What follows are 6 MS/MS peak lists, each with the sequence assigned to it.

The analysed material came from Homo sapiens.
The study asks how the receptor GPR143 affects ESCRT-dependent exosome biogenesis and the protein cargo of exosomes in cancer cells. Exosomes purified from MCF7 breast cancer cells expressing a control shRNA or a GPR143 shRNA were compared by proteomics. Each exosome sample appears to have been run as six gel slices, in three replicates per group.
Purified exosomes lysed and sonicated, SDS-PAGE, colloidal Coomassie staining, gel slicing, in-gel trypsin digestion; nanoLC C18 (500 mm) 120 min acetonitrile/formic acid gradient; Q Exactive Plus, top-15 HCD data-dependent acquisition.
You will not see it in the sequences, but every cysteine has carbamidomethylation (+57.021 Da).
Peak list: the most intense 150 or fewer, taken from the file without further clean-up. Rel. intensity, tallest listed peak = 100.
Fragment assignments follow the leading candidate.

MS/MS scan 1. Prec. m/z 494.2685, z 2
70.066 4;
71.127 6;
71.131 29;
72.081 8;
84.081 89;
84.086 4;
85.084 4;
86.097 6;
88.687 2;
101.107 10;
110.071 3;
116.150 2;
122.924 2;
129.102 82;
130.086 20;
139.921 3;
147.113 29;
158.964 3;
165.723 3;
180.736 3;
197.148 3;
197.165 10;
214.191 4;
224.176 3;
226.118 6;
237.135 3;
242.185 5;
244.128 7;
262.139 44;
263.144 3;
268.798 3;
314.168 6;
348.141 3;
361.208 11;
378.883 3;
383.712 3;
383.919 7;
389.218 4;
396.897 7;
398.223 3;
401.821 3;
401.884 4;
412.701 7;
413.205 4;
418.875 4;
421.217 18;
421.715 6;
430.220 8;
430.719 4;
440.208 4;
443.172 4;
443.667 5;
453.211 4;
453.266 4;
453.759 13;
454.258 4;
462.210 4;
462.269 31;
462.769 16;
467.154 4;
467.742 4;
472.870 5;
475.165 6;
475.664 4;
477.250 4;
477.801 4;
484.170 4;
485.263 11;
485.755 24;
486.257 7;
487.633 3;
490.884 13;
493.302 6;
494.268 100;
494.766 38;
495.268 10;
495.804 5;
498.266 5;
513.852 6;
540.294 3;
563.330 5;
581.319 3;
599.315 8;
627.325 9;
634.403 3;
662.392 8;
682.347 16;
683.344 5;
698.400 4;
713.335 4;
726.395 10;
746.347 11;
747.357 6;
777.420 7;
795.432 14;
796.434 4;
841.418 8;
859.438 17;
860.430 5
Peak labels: 72.081 -> immonium V; 84.081 -> immonium K-NH3; 85.084 -> immonium K-NH3 M+1; 86.097 -> immonium L/I; 101.107 -> a(1); 110.071 -> immonium H; 129.102 -> y(1)-H2O; 130.086 -> y(1)-NH3; 147.113 -> y(1); 214.191 -> a(2); 224.176 -> b(2)-H2O; 242.185 -> b(2); 244.128 -> y(2)-H2O; 262.139 -> y(2); 263.144 -> y(2) M+1; 314.168 -> b(5)++; 361.208 -> y(3); 389.218 -> b(3); 398.223 -> y(7)-CH4SO++; 412.701 -> b(7)-NH3++; 413.205 -> b(7)-NH3++ M+1; 421.217 -> b(7)++; 421.715 -> b(7)++ M+1; 430.220 -> y(7)++; 430.719 -> y(7)++ M+1; 453.211 -> internal THVD; 462.269 -> parent-CH4SO++; 462.769 -> parent-CH4SO++ M+1; 485.263 -> parent-H2O++; 485.755 -> parent-NH3++; 486.257 -> parent-NH3++ M+1; 494.268 -> parent++; 494.766 -> parent++ M+1; 495.268 -> parent++ M+2; 498.266 -> y(4); 563.330 -> b(5)-CH4SO; 599.315 -> y(5); 627.325 -> b(5); 662.392 -> b(6)-CH4SO; 682.347 -> y(6)-CH4SO; 683.344 -> y(6)-CH4SO M+1; 698.400 -> a(6); 726.395 -> b(6); 746.347 -> y(6); 747.357 -> y(6) M+1; 777.420 -> b(7)-CH4SO; 795.432 -> y(7)-CH4SO; 796.434 -> y(7)-CH4SO M+1; 841.418 -> b(7); 859.438 -> y(7); 860.430 -> y(7) M+1
Peptide: KLM[+15.9949]THVDK [0.99]
Protein match: AP-3 complex subunit delta-1 (AP3D1, O14617)
Protein's organism: Homo sapiens

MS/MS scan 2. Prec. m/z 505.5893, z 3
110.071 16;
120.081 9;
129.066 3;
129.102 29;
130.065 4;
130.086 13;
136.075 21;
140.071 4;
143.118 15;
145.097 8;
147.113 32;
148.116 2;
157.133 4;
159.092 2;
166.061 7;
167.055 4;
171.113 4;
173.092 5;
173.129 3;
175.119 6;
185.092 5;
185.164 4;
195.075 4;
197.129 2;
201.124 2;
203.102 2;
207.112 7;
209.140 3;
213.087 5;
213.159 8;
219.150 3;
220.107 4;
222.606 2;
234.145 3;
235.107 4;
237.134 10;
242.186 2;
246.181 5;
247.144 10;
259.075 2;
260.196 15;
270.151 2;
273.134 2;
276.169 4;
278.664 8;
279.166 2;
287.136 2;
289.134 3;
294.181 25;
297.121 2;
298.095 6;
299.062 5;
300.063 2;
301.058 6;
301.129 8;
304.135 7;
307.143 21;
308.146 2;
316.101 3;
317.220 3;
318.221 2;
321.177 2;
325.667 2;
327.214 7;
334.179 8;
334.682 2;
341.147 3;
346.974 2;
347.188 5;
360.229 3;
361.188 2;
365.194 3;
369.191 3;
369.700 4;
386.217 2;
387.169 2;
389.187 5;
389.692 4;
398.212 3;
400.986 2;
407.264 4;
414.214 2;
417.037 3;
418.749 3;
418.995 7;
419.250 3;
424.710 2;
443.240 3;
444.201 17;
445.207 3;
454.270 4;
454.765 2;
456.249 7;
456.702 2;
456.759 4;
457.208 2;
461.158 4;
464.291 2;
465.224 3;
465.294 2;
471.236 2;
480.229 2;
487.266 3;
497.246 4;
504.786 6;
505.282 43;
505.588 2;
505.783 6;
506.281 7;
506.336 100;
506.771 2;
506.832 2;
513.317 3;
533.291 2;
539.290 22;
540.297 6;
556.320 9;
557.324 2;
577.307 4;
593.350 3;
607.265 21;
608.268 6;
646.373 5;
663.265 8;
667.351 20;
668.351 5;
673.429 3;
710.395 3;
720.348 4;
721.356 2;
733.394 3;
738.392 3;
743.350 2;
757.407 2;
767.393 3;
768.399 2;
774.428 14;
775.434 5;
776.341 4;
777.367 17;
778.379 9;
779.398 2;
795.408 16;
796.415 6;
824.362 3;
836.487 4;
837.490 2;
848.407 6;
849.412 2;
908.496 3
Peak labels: 110.071 -> immonium H; 129.066 -> internal AG; 129.102 -> y(1)-H2O; 130.086 -> y(1)-NH3; 136.075 -> immonium Y; 143.118 -> a(2); 147.113 -> y(1); 148.116 -> y(1) M+1; 171.113 -> b(2); 185.092 -> internal PD-CO; 213.087 -> internal PD; 222.606 -> y(3)++; 270.151 -> b(5)++; 273.134 -> internal YH-CO; 289.134 -> y(2)-H2O; 298.095 -> internal HC; 301.129 -> internal YH; 304.135 -> y(4)++; 307.143 -> y(2); 308.146 -> y(2) M+1; 325.667 -> b(6)-NH3++; 327.214 -> b(3); 334.179 -> b(6)++; 334.682 -> b(6)++ M+1; 341.147 -> internal PDQ; 361.188 -> b(7)-NH3++; 369.191 -> internal RPD; 369.700 -> b(7)++; 389.187 -> y(6)++; 389.692 -> y(6)++ M+1; 398.212 -> b(8)++; 414.214 -> internal IYH; 424.710 -> y(7)++; 444.201 -> y(3); 445.207 -> y(3) M+1; 461.158 -> internal YHC; 471.236 -> internal GIYH; 497.246 -> internal RPDQ; 505.588 -> parent+++; 539.290 -> b(5); 540.297 -> b(5) M+1; 607.265 -> y(4); 608.268 -> y(4) M+1; 667.351 -> b(6); 668.351 -> b(6) M+1; 710.395 -> a(7); 720.348 -> y(5); 721.356 -> y(5) M+1; 738.392 -> b(7); 777.367 -> y(6); 778.379 -> y(6) M+1; 795.408 -> b(8); 796.415 -> b(8) M+1; 848.407 -> y(7); 849.412 -> y(7) M+1; 908.496 -> b(9)
Peptide: GLRPDQAGIYHCK [0.99]
Protein match: Cartilage intermediate layer protein 2 (CILP2, Q8IUL8)
Protein's organism: Homo sapiens

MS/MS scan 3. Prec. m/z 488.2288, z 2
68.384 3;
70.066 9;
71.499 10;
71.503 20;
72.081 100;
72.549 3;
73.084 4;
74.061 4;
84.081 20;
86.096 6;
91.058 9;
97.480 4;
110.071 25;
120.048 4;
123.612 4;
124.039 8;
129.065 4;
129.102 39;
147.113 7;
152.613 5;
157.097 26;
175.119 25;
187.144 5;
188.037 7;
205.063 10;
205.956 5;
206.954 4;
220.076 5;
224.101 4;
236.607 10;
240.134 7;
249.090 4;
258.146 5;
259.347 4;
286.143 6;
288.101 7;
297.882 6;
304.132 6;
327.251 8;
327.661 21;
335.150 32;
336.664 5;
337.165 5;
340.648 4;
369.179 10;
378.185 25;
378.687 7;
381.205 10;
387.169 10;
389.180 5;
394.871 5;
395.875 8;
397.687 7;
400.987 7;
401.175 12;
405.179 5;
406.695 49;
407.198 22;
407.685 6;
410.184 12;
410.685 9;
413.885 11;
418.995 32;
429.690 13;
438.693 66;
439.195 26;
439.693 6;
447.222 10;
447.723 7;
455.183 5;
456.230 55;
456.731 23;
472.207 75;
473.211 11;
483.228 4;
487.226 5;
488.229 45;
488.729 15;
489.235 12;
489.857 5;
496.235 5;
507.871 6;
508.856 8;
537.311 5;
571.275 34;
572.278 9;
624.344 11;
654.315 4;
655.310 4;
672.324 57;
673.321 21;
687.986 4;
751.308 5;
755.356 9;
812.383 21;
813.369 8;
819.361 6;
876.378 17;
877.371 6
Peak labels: 72.081 -> immonium V; 73.084 -> immonium V M+1; 74.061 -> immonium T; 110.071 -> immonium H; 129.102 -> a(2); 157.097 -> b(2); 175.119 -> y(1); 205.063 -> internal GM[+15.9949]; 240.134 -> b(3)-CH4SO; 249.090 -> internal M[+15.9949]T; 286.143 -> y(4)++; 304.132 -> b(3); 327.661 -> y(5)-H2O++; 335.150 -> y(2); 336.664 -> y(5)++; 378.185 -> y(6)-CH4SO++; 378.687 -> y(6)-CH4SO++ M+1; 387.169 -> b(4)-H2O; 401.175 -> b(7)++; 405.179 -> b(4); 406.695 -> y(7)-CH4SO++; 407.198 -> y(7)-CH4SO++ M+1; 410.184 -> y(6)++; 410.685 -> y(6)++ M+1; 429.690 -> y(7)-H2O++; 438.693 -> y(7)++; 439.195 -> y(7)++ M+1; 439.693 -> y(7)++ M+2; 455.183 -> y(3)-NH3; 456.230 -> parent-CH4SO++; 456.731 -> parent-CH4SO++ M+1; 472.207 -> y(3); 473.211 -> y(3) M+1; 488.229 -> parent++; 488.729 -> parent++ M+1; 489.235 -> parent++ M+2; 571.275 -> y(4); 572.278 -> y(4) M+1; 654.315 -> y(5)-H2O; 672.324 -> y(5); 673.321 -> y(5) M+1; 755.356 -> y(6)-CH4SO; 812.383 -> y(7)-CH4SO; 819.361 -> y(6); 876.378 -> y(7); 877.371 -> y(7) M+1
Peptide: VGM[+15.9949]TVHCR [0.99]
Protein match: Transcription elongation factor SPT6 (SUPT6H, Q7KZ85)
Protein's organism: Homo sapiens

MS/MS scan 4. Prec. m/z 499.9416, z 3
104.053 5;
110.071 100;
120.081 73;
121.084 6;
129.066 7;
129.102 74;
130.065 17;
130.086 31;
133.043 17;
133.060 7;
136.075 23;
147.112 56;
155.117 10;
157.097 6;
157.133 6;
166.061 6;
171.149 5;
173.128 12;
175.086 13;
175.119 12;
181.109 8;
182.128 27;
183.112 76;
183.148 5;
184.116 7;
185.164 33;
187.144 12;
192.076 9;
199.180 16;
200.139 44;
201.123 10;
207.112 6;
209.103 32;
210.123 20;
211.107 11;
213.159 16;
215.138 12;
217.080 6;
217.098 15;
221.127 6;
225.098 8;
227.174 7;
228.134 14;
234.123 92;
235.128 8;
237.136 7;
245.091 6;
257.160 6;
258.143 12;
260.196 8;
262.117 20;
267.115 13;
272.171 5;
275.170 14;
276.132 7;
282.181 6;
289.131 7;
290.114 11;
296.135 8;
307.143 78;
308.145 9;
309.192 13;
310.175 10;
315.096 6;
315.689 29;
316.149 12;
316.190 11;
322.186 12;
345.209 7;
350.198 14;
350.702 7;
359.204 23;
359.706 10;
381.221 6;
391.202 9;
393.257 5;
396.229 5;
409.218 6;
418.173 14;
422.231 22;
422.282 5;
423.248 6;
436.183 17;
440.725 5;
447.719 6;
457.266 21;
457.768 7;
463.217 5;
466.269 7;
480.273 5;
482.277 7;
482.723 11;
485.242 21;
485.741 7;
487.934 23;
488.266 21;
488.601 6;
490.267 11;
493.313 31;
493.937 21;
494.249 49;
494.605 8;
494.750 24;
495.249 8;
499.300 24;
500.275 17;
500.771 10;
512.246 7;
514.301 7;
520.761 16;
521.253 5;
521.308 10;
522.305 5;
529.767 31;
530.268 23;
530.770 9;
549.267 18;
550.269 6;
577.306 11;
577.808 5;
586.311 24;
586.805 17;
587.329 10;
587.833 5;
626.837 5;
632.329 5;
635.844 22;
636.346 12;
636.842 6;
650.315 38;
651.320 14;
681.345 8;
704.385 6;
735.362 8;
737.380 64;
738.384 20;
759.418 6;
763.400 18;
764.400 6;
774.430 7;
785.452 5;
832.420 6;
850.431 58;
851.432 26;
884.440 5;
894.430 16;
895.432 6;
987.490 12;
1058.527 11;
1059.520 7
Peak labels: 110.071 -> immonium H; 129.102 -> y(1)-H2O; 130.086 -> y(1)-NH3; 133.043 -> immonium C(cam); 147.112 -> y(1); 173.128 -> internal SL-CO; 181.109 -> internal AH-CO; 183.112 -> internal SL-H2O; 184.116 -> internal SL-H2O M+1; 185.164 -> internal VI-CO; 187.144 -> internal LT-CO; 200.139 -> a(2); 201.123 -> internal SL; 209.103 -> internal AH; 210.123 -> b(2)-H2O; 211.107 -> b(2)-NH3; 213.159 -> internal VI; 215.138 -> internal LT; 225.098 -> internal HS; 228.134 -> b(2); 289.131 -> y(2)-H2O; 290.114 -> y(2)-NH3; 296.135 -> internal AHS; 307.143 -> y(2); 308.145 -> y(2) M+1; 309.192 -> b(3)-H2O; 310.175 -> b(3)-NH3; 315.689 -> b(6)-H2O++; 316.190 -> b(6)-H2O++ M+1; 322.186 -> internal IAH; 359.204 -> b(7)-H2O++; 359.706 -> b(7)-H2O++ M+1; 391.202 -> y(10)+++; 409.218 -> internal IAHS; 418.173 -> y(3)-H2O; 436.183 -> y(3); 457.266 -> internal LTLE; 466.269 -> b(9)-H2O++; 485.242 -> y(8)-H2O++; 485.741 -> y(8)-H2O++ M+1; 493.313 -> b(5)-H2O; 493.937 -> parent-H2O+++; 494.249 -> y(8)++; 494.750 -> y(8)++ M+1; 495.249 -> y(8)++ M+2; 520.761 -> y(9)-H2O++; 521.253 -> y(9)-NH3++; 529.767 -> y(9)++; 530.268 -> y(9)++ M+1; 530.770 -> y(9)++ M+2; 549.267 -> y(4); 550.269 -> y(4) M+1; 577.306 -> y(10)-H2O++; 577.808 -> y(10)-H2O++ M+1; 586.311 -> y(10)++; 586.805 -> y(10)++ M+1; 587.329 -> b(11)-H2O++; 587.833 -> b(11)-H2O++ M+1; 626.837 -> y(11)-H2O++; 635.844 -> y(11)++; 636.346 -> y(11)++ M+1; 636.842 -> y(11)++ M+2; 650.315 -> y(5); 651.320 -> y(5) M+1; 763.400 -> y(6); 764.400 -> y(6) M+1; 832.420 -> y(7)-H2O; 850.431 -> y(7); 851.432 -> y(7) M+1; 987.490 -> y(8); 1058.527 -> y(9); 1059.520 -> y(9) M+1
Peptide: QVVIAHSLTLECK [0.99]
Protein match: Hemicentin-1 (HMCN1, Q96RW7)
Protein's organism: Homo sapiens

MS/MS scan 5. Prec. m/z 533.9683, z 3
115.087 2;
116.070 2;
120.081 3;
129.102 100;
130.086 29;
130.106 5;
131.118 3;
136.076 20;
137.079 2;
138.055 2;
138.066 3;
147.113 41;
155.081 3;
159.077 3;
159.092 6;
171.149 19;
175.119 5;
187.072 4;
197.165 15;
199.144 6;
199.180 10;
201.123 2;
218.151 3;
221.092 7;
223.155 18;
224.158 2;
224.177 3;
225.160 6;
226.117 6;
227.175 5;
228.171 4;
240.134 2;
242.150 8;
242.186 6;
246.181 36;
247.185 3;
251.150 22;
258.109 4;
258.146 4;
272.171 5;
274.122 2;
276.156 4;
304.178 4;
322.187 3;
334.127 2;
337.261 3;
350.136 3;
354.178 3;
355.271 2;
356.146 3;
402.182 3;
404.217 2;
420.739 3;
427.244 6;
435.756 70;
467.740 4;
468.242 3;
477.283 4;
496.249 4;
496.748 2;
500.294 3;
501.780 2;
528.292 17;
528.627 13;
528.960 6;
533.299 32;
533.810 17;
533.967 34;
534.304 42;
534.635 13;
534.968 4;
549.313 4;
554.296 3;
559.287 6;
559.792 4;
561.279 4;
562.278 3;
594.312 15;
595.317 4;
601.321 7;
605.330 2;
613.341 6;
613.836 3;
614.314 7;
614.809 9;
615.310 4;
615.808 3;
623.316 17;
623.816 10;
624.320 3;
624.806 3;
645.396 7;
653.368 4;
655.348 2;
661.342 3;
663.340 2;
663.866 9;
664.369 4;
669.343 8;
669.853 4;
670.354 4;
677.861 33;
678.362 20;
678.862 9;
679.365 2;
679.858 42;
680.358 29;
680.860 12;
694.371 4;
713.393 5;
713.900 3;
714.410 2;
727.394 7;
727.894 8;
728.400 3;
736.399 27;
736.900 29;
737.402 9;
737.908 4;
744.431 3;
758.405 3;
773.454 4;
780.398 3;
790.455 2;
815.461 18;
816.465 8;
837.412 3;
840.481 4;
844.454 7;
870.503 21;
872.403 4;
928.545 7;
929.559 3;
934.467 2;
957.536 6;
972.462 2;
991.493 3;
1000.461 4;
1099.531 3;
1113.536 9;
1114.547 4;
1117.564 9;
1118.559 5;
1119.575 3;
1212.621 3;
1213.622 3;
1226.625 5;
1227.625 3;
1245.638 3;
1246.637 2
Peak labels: 129.102 -> y(1)-H2O; 130.086 -> y(1)-NH3; 130.106 -> y(1)-H2O M+1; 147.113 -> y(1); 224.177 -> b(2)-H2O; 225.160 -> b(2)-NH3; 228.171 -> y(2)-H2O; 242.186 -> b(2); 246.181 -> y(2); 247.185 -> y(2) M+1; 322.187 -> b(5)++; 337.261 -> b(3)-H2O; 355.271 -> b(3); 356.146 -> internal PEE; 402.182 -> internal LQC; 500.294 -> b(8)++; 528.292 -> parent-NH3+++; 528.627 -> parent-NH3+++ M+1; 528.960 -> parent-NH3+++ M+2; 533.967 -> parent+++; 534.304 -> parent+++ M+1; 534.635 -> parent+++ M+2; 534.968 -> parent+++ M+3; 559.287 -> y(9)++; 559.792 -> y(9)++ M+1; 601.321 -> y(5); 613.341 -> b(10)++; 613.836 -> b(10)++ M+1; 614.314 -> y(10)-H2O++; 614.809 -> y(10)-NH3++; 615.310 -> y(10)-NH3++ M+1; 615.808 -> y(10)-NH3++ M+2; 623.316 -> y(10)++; 623.816 -> y(10)++ M+1; 624.320 -> y(10)++ M+2; 669.343 -> b(11)-NH3++; 669.853 -> b(11)-NH3++ M+1; 670.354 -> b(11)-NH3++ M+2; 677.861 -> b(11)++; 678.362 -> b(11)++ M+1; 678.862 -> b(11)++ M+2; 679.365 -> b(11)++ M+3; 679.858 -> y(11)++; 680.358 -> y(11)++ M+1; 680.860 -> y(11)++ M+2; 727.394 -> b(12)++; 727.894 -> b(12)++ M+1; 728.400 -> b(12)++ M+2; 736.399 -> y(12)++; 736.900 -> y(12)++ M+1; 737.402 -> y(12)++ M+2; 737.908 -> y(12)++ M+3; 844.454 -> y(7); 957.536 -> y(8); 1117.564 -> y(9); 1118.559 -> y(9) M+1; 1119.575 -> y(9) M+2
Peptide: KLLQCLSRPEEVK [0.99]

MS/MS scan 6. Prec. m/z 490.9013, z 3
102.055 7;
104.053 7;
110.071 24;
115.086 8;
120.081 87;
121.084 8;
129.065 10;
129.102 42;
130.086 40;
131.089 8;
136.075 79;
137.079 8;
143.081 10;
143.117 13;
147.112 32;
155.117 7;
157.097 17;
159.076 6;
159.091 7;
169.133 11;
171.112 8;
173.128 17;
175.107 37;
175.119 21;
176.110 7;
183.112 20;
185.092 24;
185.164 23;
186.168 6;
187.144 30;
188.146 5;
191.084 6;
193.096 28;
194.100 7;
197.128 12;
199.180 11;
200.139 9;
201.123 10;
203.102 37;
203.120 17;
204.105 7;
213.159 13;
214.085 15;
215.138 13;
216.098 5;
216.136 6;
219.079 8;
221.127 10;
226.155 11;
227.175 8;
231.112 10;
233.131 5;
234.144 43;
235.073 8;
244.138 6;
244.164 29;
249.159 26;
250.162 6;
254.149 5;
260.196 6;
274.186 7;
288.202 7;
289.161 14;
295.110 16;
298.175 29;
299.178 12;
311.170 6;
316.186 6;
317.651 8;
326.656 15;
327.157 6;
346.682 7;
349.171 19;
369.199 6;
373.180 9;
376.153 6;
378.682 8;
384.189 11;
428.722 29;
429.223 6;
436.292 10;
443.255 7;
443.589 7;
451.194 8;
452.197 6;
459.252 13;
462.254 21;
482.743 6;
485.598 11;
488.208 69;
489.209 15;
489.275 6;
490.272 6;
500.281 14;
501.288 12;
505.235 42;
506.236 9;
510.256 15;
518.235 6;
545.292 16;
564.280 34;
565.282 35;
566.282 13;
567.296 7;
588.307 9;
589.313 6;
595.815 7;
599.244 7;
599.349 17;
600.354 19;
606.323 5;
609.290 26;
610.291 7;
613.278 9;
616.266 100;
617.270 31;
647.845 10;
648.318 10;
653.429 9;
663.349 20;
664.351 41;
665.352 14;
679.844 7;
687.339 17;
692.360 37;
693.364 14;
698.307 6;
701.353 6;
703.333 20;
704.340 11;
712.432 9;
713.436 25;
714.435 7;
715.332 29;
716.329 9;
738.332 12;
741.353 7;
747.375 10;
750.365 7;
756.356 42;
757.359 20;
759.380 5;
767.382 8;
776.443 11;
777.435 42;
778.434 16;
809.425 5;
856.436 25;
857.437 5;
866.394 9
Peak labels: 102.055 -> immonium E; 104.053 -> immonium M; 120.081 -> immonium F; 121.084 -> immonium F M+1; 129.102 -> y(1)-H2O; 130.086 -> y(1)-NH3; 131.089 -> y(1)-NH3 M+1; 147.112 -> y(1); 216.136 -> y(2)-H2O; 234.144 -> y(2); 244.138 -> b(2); 346.682 -> y(6)-CH4SO++; 349.171 -> y(3); 373.180 -> b(3); 376.153 -> internal M[+15.9949]ID; 378.682 -> y(6)++; 462.254 -> y(4); 488.208 -> b(4); 489.209 -> b(4) M+1; 545.292 -> y(5)-CH4SO; 599.244 -> b(5)-NH3; 609.290 -> y(5); 610.291 -> y(5) M+1; 616.266 -> b(5); 617.270 -> b(5) M+1; 687.339 -> a(6); 692.360 -> y(6)-CH4SO; 693.364 -> y(6)-CH4SO M+1; 698.307 -> b(6)-NH3; 715.332 -> b(6); 716.329 -> b(6) M+1; 756.356 -> y(6); 757.359 -> y(6) M+1
Peptide: RSEDQVFM[+15.9949]IDSK [0.99]
Protein match: Semaphorin-3C (SEMA3C, Q99985)
Protein's organism: Homo sapiens